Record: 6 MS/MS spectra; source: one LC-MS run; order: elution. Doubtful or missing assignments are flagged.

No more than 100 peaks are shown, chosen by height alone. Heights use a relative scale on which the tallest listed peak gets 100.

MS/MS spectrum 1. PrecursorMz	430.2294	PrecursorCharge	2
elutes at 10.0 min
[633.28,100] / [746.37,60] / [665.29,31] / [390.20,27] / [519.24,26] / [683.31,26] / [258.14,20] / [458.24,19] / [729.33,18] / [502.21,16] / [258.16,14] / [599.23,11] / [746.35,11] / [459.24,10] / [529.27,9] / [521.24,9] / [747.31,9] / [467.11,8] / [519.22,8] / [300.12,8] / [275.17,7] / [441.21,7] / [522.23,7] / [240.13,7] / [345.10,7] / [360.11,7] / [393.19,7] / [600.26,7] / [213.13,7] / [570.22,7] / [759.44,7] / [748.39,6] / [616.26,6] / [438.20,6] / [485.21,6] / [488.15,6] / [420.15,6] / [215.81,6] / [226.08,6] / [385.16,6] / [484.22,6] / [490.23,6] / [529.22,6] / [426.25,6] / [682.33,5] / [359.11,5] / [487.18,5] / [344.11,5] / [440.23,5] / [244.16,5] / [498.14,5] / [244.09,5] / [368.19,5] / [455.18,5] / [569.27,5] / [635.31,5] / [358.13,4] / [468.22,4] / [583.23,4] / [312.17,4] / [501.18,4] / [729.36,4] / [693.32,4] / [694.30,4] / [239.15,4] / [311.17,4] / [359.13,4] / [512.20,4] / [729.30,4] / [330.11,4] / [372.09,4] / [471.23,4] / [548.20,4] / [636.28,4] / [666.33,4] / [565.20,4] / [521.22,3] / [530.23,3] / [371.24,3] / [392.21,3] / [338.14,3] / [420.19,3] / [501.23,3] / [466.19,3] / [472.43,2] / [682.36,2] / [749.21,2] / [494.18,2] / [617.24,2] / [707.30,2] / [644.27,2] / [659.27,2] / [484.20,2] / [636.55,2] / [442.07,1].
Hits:
1) LLNEDQK, very likely, 95%
Interpreted peaks: y5 = 633.28, y6 = 746.37, y3 = 390.20, y4 = 519.24, y2-17 = 258.14, y4-17 = 502.21, y2 = 275.17, y5-17 = 616.26, internal-NEDQ = 487.18, y4-18 = 501.23

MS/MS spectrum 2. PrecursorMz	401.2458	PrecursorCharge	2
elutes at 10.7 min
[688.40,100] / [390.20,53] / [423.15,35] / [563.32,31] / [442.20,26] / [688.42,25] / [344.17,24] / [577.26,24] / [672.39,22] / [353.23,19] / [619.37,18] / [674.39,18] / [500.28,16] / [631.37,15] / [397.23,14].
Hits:
1) LGKIAGDK, likely, 80%
Interpreted peaks: y7 = 688.40, y4 = 390.20, y6 = 631.37

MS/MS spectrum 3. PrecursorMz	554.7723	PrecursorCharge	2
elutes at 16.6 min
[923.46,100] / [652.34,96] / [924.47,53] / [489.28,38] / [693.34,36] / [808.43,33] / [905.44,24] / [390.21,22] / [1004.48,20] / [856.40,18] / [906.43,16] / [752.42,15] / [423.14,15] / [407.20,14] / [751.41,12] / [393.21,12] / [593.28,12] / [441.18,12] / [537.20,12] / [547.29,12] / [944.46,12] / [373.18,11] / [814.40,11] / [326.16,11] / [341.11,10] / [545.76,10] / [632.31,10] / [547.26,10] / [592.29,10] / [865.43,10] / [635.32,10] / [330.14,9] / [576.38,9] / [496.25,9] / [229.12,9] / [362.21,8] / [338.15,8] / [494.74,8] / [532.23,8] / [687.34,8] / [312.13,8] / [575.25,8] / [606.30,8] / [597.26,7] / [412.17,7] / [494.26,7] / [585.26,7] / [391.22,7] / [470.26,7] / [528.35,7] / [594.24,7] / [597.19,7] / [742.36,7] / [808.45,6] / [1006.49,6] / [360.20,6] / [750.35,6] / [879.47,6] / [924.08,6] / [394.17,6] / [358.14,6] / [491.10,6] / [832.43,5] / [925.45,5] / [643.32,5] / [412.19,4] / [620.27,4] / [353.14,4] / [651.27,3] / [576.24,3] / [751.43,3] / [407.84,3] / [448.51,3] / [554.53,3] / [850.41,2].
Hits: no confident match

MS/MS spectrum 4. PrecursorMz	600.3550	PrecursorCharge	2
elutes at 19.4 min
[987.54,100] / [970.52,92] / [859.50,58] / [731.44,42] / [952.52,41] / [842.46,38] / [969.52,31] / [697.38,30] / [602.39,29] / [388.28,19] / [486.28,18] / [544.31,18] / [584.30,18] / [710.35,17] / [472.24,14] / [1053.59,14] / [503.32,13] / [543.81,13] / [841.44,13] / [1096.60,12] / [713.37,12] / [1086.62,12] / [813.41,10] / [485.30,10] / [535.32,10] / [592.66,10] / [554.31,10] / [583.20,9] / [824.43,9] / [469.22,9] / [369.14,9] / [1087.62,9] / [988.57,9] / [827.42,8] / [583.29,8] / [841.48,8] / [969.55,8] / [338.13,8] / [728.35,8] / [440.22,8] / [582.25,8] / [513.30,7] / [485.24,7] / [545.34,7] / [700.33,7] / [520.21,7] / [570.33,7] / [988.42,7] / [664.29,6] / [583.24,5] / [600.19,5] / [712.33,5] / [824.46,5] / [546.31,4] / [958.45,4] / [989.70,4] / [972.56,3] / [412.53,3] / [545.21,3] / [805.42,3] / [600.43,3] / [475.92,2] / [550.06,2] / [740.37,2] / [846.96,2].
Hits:
1) IVQQEVDKIK, near certain, 98%
Interpreted peaks: y8 = 987.54, y8-17 = 970.52, y7 = 859.50, y6 = 731.44, y7-17 = 842.46, y8-18 = 969.52, b6 = 697.38, y5 = 602.39, internal-EVDK = 472.24, b9 = 1053.59, y4 = 503.32, y9(2+) = 543.81, y9 = 1086.62, y4-18 = 485.30, y9 iso1 = 1087.62, y7-18 = 841.48, internal-VQQE = 485.24

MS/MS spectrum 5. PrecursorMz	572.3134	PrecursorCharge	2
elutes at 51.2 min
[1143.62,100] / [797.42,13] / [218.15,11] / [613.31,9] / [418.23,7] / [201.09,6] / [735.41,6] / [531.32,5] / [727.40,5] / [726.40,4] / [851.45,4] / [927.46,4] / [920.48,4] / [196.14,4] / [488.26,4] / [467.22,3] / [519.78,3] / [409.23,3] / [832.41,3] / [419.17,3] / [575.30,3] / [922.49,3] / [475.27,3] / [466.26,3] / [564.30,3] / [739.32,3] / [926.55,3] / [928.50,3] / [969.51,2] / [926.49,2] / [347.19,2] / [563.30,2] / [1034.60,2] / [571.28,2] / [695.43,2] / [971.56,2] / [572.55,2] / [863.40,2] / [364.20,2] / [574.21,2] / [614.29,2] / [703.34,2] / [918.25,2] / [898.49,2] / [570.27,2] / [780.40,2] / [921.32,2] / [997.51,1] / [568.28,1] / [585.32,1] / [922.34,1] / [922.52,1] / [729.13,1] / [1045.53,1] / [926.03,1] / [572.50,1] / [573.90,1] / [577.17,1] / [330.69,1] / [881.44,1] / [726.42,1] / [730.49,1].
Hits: unknown

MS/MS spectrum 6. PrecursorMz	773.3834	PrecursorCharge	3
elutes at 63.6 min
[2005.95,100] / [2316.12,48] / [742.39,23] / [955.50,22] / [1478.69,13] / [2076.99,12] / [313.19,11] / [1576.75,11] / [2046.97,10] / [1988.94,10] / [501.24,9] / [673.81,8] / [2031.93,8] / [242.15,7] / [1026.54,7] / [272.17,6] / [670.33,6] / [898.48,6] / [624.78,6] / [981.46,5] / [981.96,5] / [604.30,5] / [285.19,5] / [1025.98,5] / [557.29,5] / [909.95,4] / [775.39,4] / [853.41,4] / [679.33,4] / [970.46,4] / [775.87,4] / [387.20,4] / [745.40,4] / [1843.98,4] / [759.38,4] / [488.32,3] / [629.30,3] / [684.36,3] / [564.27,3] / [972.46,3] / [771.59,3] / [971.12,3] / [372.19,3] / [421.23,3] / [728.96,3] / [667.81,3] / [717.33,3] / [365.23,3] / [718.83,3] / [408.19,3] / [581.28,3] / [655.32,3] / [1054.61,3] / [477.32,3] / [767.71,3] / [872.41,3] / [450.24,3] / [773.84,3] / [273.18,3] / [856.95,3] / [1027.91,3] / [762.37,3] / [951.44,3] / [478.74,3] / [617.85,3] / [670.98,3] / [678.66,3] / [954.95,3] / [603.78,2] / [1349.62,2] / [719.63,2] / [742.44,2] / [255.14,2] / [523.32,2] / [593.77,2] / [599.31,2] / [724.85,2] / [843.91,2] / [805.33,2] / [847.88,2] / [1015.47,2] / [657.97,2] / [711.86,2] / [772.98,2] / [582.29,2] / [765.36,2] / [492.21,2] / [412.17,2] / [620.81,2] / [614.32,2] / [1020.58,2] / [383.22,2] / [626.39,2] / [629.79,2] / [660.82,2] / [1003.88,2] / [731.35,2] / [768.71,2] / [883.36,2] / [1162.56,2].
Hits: not identified

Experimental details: The sample analysed here came from Flavobacterium johnsoniae. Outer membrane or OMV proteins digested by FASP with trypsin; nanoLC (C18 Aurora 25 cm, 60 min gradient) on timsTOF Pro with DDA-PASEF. Experimental condition: medium: CYE medium. Digestion of the proteins employed trypsin. Run on timsTOF Pro.